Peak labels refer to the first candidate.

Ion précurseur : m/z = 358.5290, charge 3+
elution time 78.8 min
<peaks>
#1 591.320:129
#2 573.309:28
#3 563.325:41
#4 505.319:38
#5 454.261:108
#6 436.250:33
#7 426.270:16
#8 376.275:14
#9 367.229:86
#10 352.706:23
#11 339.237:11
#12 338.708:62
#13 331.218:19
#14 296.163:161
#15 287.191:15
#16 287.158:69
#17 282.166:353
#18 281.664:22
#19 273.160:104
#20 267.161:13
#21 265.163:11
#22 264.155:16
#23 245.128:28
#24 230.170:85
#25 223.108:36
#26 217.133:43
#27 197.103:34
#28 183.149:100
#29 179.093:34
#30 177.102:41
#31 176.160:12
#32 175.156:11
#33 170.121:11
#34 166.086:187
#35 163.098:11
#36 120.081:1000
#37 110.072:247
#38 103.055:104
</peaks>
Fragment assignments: 166.086 [y1 +F]; 223.108 [y2 +G]; 367.229 [b1 +[TMT6plex]-H]; 454.261 [b2 +S]; 591.320 [b3 +H]; 296.163 [b3 2+]; 352.706 [b4 2+ +I]; 436.250 [b2-H2O]; 573.309 [b3-H2O]; 287.158 [b3-H2O 2+]; 339.237 [a1]; 426.270 [a2]; 563.325 [a3]; 110.072 [imm(H)]; 120.081 [imm(F)]; 230.170 [whole tag]
Peptide candidates:
* [TMT6plex]-HSHIFGF [very high]
Modifications: a TMT 6/10/11-plex tag on the N-terminus | Formula: C49[13C]4H73N12[15N]O11 | Monoisotopic mass: 1072.5657 Da | Mass error: -0.5 ppm | Bonds covered: 6 of 6 | Observed mass: 1072.565 Da | Order taken from the database: none

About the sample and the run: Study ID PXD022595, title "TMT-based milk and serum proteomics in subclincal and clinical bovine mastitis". The sample originates from Bos taurus. BCA protein assay; 35 µg protein reduced (DTT), alkylated (IAA), acetone-precipitated, trypsin-digested; TMT sixplex labelling with pooled internal standard; DDA LC-MS/MS on Q Exactive. Experimental condition: material: serum. Protein cleavage by trypsin. Instrument for these spectra: Q Exactive.